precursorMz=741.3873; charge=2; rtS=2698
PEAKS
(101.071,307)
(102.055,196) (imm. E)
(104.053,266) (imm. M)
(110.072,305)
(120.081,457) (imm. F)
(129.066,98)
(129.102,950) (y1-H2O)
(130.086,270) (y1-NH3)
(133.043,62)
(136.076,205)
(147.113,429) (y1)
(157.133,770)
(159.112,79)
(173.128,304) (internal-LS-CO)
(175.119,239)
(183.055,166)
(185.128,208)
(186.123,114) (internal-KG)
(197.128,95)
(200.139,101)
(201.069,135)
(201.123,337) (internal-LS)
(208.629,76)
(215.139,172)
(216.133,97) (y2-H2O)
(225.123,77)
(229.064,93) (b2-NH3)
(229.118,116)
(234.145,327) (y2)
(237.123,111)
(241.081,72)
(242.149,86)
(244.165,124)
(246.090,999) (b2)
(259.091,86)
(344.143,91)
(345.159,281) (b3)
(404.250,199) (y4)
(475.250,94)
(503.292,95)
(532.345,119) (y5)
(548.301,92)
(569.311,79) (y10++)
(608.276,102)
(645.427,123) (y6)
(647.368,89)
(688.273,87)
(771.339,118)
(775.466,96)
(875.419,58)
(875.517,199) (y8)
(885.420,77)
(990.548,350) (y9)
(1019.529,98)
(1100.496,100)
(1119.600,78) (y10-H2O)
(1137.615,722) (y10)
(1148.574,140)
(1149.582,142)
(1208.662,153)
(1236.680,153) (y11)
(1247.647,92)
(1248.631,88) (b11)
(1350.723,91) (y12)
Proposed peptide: MNVFDTELKGLSK
ID confidence: 0.99
Elemental formula: C65H108N16O21S; Theoretical neutral mass: 1480.7596 Da; Intensity explained: 58%; Measured neutral mass: 1480.760 Da; Order not fixed by the main ion series: T6-E7, G10-L11

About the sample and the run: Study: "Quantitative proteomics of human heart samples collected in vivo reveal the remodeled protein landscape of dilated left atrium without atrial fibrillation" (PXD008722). Species: Homo sapiens. Conditions of this sample: material: right atrium biopsy; clinical group: mitral valve regurgitation; fraction: 2. The enzyme used for digestion was trypsin. For these measurements the instrument was Q Exactive and fragmentation was done by HCD.